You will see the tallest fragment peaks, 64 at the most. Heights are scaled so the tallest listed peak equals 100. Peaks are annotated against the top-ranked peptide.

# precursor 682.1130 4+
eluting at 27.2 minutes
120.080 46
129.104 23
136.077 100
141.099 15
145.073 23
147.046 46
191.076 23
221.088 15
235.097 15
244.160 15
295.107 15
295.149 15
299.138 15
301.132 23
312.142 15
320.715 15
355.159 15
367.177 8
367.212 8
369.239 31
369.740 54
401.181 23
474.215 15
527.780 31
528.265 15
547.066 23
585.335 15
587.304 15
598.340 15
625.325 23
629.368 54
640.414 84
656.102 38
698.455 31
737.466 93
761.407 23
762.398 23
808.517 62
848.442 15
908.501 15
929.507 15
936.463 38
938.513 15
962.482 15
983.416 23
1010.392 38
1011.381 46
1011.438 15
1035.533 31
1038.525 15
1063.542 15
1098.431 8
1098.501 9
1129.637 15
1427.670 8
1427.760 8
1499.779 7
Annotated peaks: 136.077 -> Y immonium, 320.715 -> y6++, 369.239 -> y7++, 625.325 -> internal PVELEG, 640.414 -> y6+, 737.466 -> y7+, 808.517 -> y8+, 908.501 -> b8-H2O+, 1038.525 -> b9-NH3+
Sequence: INTSWKPVELEGASGAGGYAPPIGVVR
Confidence: 60%
Also possible: anything else (confidence 40%)
Precursor neutral mass: 2724.423 Da

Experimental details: Conditions of this sample: organism: Schwanniomyces etchellsii; strain: CECT 11406; material: yeast cells. Enzyme: trypsin. Instrument: TripleTOF 6600+.